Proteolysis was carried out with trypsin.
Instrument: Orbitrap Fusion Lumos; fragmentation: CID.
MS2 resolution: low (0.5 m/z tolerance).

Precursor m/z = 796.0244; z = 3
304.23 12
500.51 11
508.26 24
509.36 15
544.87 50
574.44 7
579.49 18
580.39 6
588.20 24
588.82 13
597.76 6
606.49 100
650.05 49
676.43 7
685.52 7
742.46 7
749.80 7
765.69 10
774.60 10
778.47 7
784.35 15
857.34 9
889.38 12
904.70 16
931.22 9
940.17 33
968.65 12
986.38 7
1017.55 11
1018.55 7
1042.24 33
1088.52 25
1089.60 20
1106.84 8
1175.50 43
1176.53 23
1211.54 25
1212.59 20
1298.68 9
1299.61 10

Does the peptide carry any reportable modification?
Affirmative: a TMT 6/10/11-plex tag on the N-terminus.

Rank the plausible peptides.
{"(+229.16)-AEENTDQASPQEDYAGFER": "almost certain"}

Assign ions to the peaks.
mz,ion
606.49,y10++
544.87,b8++
650.05,y11++
1175.50,b9+
940.17,b15++
1042.24,b17++
1088.52,b8+
1211.54,y10+
588.20,b9++
508.26,y4+
1176.53,b9+ isotope
1089.60,b8+ isotope
1212.59,y10+ isotope
579.49,b9-H2O++ or y5+
904.70,b14++
304.23,y2+
889.38,b6+
968.65,b16++
1017.55,b7+
765.69,b12++
857.34,y7+
1298.68,y11+
1106.84,b18++
676.43,y12-H2O++
742.46,y6+
1018.55,b7+ isotope
685.52,y12++
986.38,y8+
749.80,y13++

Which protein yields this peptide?
Midasin (MDN1, Q9NU22), residues 4530 to 4548.